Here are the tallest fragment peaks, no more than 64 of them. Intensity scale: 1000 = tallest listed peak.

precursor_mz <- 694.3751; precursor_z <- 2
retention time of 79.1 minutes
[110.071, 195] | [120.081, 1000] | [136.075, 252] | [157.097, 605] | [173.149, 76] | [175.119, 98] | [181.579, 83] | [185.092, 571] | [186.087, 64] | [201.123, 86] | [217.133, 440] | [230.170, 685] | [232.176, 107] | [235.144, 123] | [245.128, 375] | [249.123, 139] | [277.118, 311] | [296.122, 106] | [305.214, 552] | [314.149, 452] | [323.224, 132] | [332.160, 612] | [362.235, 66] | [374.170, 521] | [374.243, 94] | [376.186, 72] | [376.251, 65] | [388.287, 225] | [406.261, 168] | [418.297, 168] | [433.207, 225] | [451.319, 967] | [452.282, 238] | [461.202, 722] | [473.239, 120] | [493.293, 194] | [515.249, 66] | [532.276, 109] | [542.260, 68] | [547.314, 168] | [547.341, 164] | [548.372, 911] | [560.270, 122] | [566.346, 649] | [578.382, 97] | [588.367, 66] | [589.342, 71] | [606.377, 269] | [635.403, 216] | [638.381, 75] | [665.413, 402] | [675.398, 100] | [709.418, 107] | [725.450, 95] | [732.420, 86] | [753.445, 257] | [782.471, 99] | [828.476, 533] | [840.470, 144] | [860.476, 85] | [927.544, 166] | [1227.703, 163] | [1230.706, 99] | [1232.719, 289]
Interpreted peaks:
mz,ion
451.319,y1
566.346,y2
665.413,y3
828.476,y4
927.544,y5
185.092,b2
332.160,b3
461.202,b4
560.270,b5
314.149,b3-H2O
542.260,b5-H2O
157.097,a2
433.207,a4
532.276,a5
217.133,PF-CO internal
245.128,PF internal
249.123,FE-CO internal
277.118,FE internal
374.170,PFE internal
376.186,FEV internal
473.239,PFEV internal
120.081,immonium F
136.075,immonium Y
305.214,intact tag
Candidates, best first:
- SPFEVYVDK[TMTpro] 99%
Modifications: a TMTpro tag on K9
Chemical formula: C59[13C]7H99N11[15N]2O19
Mass error: +0.1 ppm
Bond coverage: 7 of 8
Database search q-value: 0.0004

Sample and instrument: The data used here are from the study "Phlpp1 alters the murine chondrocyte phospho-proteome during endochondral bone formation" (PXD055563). This one is from Mus musculus. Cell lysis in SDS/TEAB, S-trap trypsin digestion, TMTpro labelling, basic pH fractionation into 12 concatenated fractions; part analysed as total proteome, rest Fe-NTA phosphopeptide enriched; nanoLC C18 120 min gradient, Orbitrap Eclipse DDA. Sample conditions: material: chondrocytes; extract: total protein (unenriched); fraction: 09. The enzyme used for digestion was trypsin.